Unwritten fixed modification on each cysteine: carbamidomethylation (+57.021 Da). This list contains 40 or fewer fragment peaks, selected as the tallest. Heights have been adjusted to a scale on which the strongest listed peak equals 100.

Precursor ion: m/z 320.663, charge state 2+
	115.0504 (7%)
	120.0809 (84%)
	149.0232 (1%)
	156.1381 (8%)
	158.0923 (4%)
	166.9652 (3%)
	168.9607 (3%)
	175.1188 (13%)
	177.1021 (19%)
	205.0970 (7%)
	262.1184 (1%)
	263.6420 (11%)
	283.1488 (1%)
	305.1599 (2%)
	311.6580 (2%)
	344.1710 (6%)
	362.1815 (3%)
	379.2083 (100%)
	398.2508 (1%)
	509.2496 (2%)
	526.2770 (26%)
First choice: GGFGFR
Confidence: 0.70
Measured neutral mass: 639.311 Da
Ion assignments:
mz,ion
115.05,b2
120.08,immonium F
158.09,y1-NH3
175.12,y1
177.10,internal GF-CO
205.10,internal GF
262.12,b3
263.64,y4 2+
305.16,y2-NH3
311.66,prec-H2O 2+
362.18,y3-NH3
379.21,y3
509.25,y4-NH3
526.28,y4

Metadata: The origin of the sample is Homo sapiens. The peptides come from proteins digested with trypsin. Fragmentation method: HCD.